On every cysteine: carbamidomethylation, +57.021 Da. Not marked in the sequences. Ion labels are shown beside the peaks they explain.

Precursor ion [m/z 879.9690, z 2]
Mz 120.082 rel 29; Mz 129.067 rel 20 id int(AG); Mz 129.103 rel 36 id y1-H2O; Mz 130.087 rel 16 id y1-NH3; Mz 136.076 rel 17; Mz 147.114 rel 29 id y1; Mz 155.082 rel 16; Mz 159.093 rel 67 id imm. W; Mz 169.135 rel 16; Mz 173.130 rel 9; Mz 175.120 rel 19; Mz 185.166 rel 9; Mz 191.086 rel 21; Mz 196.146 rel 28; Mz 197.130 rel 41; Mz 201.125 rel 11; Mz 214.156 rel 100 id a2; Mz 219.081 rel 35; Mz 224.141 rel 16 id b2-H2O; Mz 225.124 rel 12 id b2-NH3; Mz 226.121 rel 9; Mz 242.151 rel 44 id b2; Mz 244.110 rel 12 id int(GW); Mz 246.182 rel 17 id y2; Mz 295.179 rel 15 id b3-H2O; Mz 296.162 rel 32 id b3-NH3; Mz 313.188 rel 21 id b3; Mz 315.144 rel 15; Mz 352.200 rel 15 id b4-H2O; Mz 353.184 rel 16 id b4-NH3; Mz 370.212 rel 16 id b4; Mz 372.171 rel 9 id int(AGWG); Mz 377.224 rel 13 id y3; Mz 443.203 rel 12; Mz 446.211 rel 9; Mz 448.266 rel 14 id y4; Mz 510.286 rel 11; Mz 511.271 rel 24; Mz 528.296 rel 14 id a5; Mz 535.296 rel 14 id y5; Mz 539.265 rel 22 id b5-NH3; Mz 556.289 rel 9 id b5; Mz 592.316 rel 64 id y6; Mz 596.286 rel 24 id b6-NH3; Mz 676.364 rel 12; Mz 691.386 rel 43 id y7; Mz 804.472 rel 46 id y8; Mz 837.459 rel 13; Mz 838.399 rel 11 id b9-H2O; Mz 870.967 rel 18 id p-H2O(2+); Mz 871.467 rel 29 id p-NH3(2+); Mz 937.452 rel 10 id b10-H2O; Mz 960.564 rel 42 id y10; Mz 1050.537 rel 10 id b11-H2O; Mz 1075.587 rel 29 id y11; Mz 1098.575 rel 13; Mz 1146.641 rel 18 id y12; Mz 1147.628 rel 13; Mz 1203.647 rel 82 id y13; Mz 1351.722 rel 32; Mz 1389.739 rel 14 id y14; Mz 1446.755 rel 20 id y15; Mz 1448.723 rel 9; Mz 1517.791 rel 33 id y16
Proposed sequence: QIAGWGADGVIVGSAMVK
Conf.: 99%
Other candidates: none in contention
PTMs: none
Elemental formula: C78H127N21O23S
Monoisotopic mass: 1757.9134 Da
Neutral mass: 1757.923 Da
Residues the ladder does not order: Q1-I2, G9-V10

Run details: The sample derives from Arabidopsis thaliana. Proteins were subjected to digestion with trypsin. The data come from Q Exactive.